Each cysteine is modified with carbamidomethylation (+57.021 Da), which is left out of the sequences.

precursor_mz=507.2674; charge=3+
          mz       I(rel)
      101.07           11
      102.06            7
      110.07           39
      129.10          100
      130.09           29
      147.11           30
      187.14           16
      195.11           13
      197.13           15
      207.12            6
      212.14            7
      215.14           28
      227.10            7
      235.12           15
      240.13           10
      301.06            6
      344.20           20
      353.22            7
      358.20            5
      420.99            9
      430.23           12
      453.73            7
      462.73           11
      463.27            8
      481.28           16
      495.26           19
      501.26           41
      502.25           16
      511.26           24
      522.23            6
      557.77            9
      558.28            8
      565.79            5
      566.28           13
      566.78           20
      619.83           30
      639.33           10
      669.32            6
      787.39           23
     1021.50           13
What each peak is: 147.11 y(1), 430.23 y(4), 558.28 y(5), 787.39 y(7), 462.73 y(8)²⁺, 1021.50 y(9), 511.26 y(9)²⁺, 639.33 y(11)²⁺, 129.10 y(1)-H2O, 130.09 y(1)-NH3, 669.32 y(6)-NH3, 453.73 y(8)-H2O²⁺, 502.25 y(9)-H2O²⁺, 566.28 y(10)-H2O²⁺, 566.78 y(10)-NH3²⁺, 353.22 b(3)-H2O, 481.28 b(4)-H2O, 358.20 b(6)-H2O²⁺, 565.79 b(10)-NH3²⁺, 102.06 a(1), 215.14 a(2), 501.26 parent-H2O³⁺, 207.12 int(PH-CO), 227.10 int(PE), 235.12 int(PH), 101.07 imm. Q, 110.07 imm. H
Matches:
- ELKQPHTQQGPEK: 0.99
Mods: none | Chemical formula: C65H106N20O22 | Monoisotopic mass: 1518.7791 Da | Mass error: +0.9 ppm | Intensity explained: 75% | Cleavages seen: 7 of 12 | Protein match: Leucine-rich repeat-containing protein 37A3 (LRRC37A3, O60309) | Taxon: Homo sapiens | Observed mass: 1518.780 Da

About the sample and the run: Material from Homo sapiens was analysed. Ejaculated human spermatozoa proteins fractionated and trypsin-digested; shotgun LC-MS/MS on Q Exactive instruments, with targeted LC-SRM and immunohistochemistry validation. The proteins had been digested by trypsin. Fragmentation = HCD.